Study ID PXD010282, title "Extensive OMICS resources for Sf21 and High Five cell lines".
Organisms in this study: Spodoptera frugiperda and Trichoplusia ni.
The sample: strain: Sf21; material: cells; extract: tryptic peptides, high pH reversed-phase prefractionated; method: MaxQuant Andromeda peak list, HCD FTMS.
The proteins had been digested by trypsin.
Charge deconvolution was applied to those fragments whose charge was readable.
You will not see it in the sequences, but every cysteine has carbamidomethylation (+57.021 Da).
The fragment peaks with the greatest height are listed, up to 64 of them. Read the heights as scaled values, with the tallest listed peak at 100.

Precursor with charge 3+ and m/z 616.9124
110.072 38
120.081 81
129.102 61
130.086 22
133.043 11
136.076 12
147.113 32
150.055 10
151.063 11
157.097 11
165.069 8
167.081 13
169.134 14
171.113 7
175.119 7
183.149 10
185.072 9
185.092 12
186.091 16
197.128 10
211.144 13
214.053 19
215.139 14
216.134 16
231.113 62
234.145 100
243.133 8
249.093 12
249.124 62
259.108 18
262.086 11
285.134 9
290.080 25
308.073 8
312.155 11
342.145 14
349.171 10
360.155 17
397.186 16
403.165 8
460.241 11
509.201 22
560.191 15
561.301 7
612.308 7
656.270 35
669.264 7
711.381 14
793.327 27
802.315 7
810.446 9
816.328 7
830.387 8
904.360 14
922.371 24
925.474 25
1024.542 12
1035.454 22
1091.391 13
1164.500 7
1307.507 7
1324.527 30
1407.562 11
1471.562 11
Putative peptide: EFTM[Oxidation]CEIEHFCDSK
Match confidence: 0.99
Other possibilities: none
Modified residues: oxidation on M4 | Theoretical neutral mass: 1847.7165 Da | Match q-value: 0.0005 | Residues whose order the peaks leave open: E1-T3
Labelled peaks:
ion	m/z
y(2)	234.145
F immonium	120.081
a(2)	249.124
y(1)-H2O	129.102
H immonium	110.072
y(5)	656.270
y(1)	147.113
y(10)	1324.527
y(6)	793.327
int. CE	290.080
y(7)	922.371
y(4)	509.201
y(8)	1035.454
y(1)-NH3	130.086
b(2)-H2O	259.108
b(3)-H2O	360.155
y(2)-H2O	216.134
int. HFCD	560.191
int. EI-CO	215.139
y(7)-H2O	904.360
y(11)-CH4SO	1407.562
C(cam) immonium	133.043
int. CE-CO	262.086
y(11)	1471.562
y(3)	349.171
int. HF	285.134
int. EI	243.133
int. CEI	403.165
int. M[Oxidation]C	308.073
y(10)-NH3	1307.507
y(9)	1164.500